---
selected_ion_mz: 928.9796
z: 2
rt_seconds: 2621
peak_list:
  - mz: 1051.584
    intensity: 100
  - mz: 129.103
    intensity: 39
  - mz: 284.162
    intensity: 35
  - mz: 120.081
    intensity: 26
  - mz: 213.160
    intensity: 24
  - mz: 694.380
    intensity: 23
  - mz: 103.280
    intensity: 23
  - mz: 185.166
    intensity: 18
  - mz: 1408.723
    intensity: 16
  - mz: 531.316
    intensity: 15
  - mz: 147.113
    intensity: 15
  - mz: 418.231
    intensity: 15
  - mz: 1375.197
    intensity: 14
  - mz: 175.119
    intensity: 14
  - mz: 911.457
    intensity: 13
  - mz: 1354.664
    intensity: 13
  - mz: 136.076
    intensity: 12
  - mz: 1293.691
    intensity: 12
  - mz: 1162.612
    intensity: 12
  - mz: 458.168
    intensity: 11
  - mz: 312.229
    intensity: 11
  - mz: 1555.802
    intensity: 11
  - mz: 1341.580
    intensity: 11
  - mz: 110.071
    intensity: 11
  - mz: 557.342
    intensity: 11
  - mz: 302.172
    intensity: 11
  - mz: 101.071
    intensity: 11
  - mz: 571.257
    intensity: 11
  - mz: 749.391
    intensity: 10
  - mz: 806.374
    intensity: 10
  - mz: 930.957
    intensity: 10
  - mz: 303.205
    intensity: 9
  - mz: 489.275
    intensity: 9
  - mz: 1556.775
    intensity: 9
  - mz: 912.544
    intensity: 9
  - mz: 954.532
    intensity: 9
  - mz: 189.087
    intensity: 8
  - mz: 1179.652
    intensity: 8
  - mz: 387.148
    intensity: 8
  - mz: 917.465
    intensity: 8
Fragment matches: 147.113 is y1 +K, 303.205 is y3 +GV, 418.231 is y4 +D, 531.316 is y5 +L, 694.380 is y6 +Y, 954.532 is y8 +FL, 1051.584 is y9 +P, 1179.652 is y10 +Q, 1293.691 is y11 +N, 1408.723 is y12 +D, 1555.802 is y13 +F, 189.087 is b2 +ST, 302.172 is b3 +I, 806.374 is b7, 129.103 is y1-H2O, 1162.612 is y10-NH3, 284.162 is b3-H2O, 749.391 is int PFLYLD, 101.071 is Q immonium, 120.081 is F immonium, 136.076 is Y immonium
Top hit: STIFDNQPFLYLDGVK
Conf.: near certain
Calculated mass: 1855.9356 Da; Precursor error: +4.9 ppm; Intensity explained: 63%; Bonds covered: 12 of 15; Protein match: Uncharacterized protein (MMP0636, Q6LZJ1); Residues: 264-279; Protein's organism: Methanococcus maripaludis; Observed mass: 1855.945 Da

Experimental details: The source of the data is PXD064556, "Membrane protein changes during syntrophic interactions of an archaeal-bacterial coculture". The study's record names Nitratidesulfovibrio vulgaris str. Hildenborough and Methanococcus maripaludis S2. Proteins were digested with trypsin. The measurements used Orbitrap Exploris 480 as the mass spectrometer and HCD for fragmentation.